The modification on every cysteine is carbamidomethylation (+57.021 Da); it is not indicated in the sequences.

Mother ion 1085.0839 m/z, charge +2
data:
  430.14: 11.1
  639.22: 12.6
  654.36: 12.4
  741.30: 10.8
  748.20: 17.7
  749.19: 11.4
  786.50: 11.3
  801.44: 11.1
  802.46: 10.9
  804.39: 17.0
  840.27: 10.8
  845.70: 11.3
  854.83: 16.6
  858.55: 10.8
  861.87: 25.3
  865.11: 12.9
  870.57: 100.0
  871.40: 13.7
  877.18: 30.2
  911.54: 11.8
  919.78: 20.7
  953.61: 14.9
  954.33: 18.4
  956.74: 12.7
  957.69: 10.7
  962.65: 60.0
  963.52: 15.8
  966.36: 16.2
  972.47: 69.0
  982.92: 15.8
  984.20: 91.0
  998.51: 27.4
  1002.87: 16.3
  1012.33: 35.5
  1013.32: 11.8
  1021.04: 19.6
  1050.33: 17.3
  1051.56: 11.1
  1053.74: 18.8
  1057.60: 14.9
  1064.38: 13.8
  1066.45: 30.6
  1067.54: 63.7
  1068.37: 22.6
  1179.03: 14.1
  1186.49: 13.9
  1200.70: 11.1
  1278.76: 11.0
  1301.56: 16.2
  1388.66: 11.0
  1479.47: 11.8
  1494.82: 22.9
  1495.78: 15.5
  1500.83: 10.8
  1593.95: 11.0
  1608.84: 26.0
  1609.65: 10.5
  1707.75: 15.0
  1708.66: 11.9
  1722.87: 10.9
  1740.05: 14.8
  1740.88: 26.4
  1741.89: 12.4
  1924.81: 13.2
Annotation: y9 = 1064.38; y15 = 1740.05; y15++ = 870.57; y17++ +KV = 984.20; b4 = 430.14; b8 = 877.18; b14 = 1608.84; b15 +V = 1707.75; b17++ +TD = 962.65; b18++ +V = 1012.33; y15-NH3 = 1722.87; b14 13C = 1609.65; b15 13C = 1708.66
Top candidate: SDKVPPPRDLQFVEVTDVK (99%)
Modifications: none
Molecular formula: C97H157N25O31
Theoretical neutral mass: 2168.1477 Da
Cleavages seen: 8 of 18
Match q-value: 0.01
Source protein: Fibronectin (FN1, Q28275)
Precursor neutral mass: 2168.153 Da
Residues the ladder does not order: S1-D2, K3-V4, P5-R8, D9-L10, Q11-E14, T16-D17

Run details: Source organism: Canis lupus familiaris. Sample details: strain: MDCK; material: extracellular vesicles from conditioned medium; medium: MEM with 5% exosome-depleted FBS; extract: ultracentrifugation pellet, tryptic digest. The peptides come from proteins digested with trypsin. These spectra were measured on LTQ Orbitrap Elite. Fragment masses are of low resolution, good to about 0.5 m/z.